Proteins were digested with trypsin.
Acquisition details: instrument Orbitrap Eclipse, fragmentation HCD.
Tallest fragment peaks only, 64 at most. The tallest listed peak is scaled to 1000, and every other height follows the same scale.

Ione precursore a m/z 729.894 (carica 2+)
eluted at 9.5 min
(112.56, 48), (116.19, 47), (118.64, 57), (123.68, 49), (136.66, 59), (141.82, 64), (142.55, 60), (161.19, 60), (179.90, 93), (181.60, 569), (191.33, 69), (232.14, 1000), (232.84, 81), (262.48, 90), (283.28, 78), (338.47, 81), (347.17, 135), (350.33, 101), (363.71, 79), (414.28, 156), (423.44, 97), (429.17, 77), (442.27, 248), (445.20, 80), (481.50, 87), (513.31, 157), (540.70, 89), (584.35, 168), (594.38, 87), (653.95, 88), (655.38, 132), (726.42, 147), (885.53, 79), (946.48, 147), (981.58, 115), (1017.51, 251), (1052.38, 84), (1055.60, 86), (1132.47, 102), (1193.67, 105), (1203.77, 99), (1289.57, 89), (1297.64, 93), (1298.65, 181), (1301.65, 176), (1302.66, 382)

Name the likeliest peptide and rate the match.
(+304.21)-HAAAALAAMN(+0.98)GR
P(correct): 99%

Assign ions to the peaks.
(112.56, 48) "unassigned", (116.19, 47) "unassigned", (118.64, 57) "unassigned", (123.68, 49) "unassigned", (136.66, 59) "unassigned", (141.82, 64) "unassigned", (142.55, 60) "unassigned", (161.19, 60) "unassigned", (179.90, 93) "unassigned", (181.60, 569) "unassigned", (191.33, 69) "unassigned", (232.14, 1000) "y2", (232.84, 81) "unassigned", (262.48, 90) "unassigned", (283.28, 78) "unassigned", (338.47, 81) "unassigned", (347.17, 135) "y3", (350.33, 101) "unassigned", (363.71, 79) "unassigned", (414.28, 156) "a1", (423.44, 97) "unassigned", (429.17, 77) "unassigned", (442.27, 248) "b1", (445.20, 80) "unassigned", (481.50, 87) "unassigned", (513.31, 157) "b2", (540.70, 89) "unassigned", (584.35, 168) "b3", (594.38, 87) "unassigned", (653.95, 88) "unassigned", (655.38, 132) "b4", (726.42, 147) "b5", (885.53, 79) "unassigned", (946.48, 147) "y10", (981.58, 115) "b8", (1017.51, 251) "y11", (1052.38, 84) "unassigned", (1055.60, 86) "unassigned", (1132.47, 102) "unassigned", (1193.67, 105) "unassigned", (1203.77, 99) "unassigned", (1289.57, 89) "unassigned", (1297.64, 93) "unassigned", (1298.65, 181) "unassigned", (1301.65, 176) "unassigned", (1302.66, 382) "unassigned"